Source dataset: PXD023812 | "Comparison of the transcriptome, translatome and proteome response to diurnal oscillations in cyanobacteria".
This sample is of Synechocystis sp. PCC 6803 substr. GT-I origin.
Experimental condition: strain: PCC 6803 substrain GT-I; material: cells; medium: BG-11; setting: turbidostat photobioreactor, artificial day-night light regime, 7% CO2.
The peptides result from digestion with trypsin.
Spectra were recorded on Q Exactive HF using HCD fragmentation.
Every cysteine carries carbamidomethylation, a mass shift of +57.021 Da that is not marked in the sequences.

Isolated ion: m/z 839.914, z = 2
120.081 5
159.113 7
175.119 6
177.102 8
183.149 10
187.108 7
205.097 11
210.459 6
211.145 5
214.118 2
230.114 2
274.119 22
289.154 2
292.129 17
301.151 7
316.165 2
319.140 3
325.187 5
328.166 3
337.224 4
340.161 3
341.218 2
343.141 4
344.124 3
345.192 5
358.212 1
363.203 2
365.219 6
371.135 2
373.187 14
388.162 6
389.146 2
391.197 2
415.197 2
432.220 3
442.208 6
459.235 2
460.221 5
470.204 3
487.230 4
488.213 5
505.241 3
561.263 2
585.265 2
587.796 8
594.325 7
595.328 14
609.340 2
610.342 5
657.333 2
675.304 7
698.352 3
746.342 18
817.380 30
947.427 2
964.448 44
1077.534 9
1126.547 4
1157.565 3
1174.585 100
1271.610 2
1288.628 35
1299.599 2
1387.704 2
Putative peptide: GFSVNPIFAANEQER - secure, 99%
Modified residues: none; Formula: C74H111N21O24; Source protein: Slr1363 protein (slr1363, P73537); Protein positions: 68-82; Protein's organism: Synechocystis sp.; Measured neutral mass: 1677.813 Da; Stretches of unproven order: G1-F2, Q13-E14
Labelled peaks: y10 (1174.585), y8 (964.448), y11 (1288.628), y7 (817.380), b3-H2O (274.119), y6 (746.342), b3 (292.129), b4-H2O (373.187), b2 (205.097), int PI-CO (183.149), y9 (1077.534), a2 (177.102), y10²⁺ (587.796), y5 (675.304), int SVN (301.151), int SV (187.108), int SV-CO (159.113), y1 (175.119), int NPI (325.187), imm. F (120.081), int PI (211.145), b5-NH3 (488.213), b5-H2O (487.230), y3 (432.220), b7-NH3 (698.352), b5 (505.241), y10-NH3 (1157.565), int VN (214.118), y12 (1387.704), y4 (561.263), b6-NH3 (585.265), a4 (363.203), y3-NH3 (415.197), b4 (391.197), y11-NH3 (1271.610), y8-NH3 (947.427), int PIF (358.212)